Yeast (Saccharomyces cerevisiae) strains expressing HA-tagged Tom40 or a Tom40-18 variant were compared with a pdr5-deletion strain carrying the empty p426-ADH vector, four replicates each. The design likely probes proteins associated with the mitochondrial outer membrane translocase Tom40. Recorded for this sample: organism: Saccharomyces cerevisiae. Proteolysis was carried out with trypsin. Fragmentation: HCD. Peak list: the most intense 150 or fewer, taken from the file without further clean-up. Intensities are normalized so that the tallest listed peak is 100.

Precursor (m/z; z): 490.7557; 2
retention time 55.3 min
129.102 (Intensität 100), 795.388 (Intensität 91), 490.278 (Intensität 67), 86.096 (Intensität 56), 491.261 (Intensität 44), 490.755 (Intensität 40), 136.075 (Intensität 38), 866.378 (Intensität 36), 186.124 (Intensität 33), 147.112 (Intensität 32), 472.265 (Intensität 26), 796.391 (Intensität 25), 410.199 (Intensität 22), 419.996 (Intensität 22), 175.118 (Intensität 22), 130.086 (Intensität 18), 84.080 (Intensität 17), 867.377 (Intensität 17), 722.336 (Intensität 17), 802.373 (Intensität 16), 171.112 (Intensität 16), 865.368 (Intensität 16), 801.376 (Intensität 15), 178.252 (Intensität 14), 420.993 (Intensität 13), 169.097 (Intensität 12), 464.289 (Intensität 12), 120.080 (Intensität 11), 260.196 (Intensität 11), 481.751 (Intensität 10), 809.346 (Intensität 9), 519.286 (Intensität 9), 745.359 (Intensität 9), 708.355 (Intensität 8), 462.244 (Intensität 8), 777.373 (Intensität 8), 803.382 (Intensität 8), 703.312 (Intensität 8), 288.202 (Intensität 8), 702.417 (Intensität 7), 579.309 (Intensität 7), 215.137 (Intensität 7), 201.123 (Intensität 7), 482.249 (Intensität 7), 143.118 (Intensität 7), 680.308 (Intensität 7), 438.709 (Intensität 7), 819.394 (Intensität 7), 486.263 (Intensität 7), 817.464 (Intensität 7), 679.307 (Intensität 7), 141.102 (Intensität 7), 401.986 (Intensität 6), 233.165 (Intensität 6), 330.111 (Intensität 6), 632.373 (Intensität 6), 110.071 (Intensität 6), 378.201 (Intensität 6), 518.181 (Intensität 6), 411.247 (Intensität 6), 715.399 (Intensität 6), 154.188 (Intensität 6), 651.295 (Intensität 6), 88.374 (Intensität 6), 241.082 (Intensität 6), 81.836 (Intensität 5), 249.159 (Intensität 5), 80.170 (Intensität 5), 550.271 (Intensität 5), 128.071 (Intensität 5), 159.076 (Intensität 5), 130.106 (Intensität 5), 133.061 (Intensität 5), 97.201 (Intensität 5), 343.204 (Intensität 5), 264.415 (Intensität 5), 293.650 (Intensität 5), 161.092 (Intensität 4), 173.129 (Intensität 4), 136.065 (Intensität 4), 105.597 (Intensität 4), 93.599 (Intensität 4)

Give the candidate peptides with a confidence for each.
1. GKSEDGFLK [confident, 99%]

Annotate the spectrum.
84.08 imm K-NH3 | 86.10 imm L/I | 120.08 imm F | 129.10 y1-H2O | 130.09 y1-NH3 | 130.11 y1-H2O M+1 | 147.11 y1 | 169.10 b2-NH3 | 186.12 b2 | 260.20 y2 | 462.24 y8^2+ | 464.29 y4 | 481.75 p-H2O^2+ | 482.25 p-H2O^2+ M+1 | 490.76 p^2+ | 491.26 p^2+ M+1 | 579.31 y5 | 708.36 y6 | 777.37 y7-H2O | 795.39 y7 | 796.39 y7 M+1

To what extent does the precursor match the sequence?
m/z calculated: 490.7560. Resulting error: -0.6 ppm.

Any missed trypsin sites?
Missed cleavage count: 1; located after K2.

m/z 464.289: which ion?
The ion at m/z 464.289 is y4, corresponding to the last 4 residues (GFLK), charge 1+.

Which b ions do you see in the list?
b2.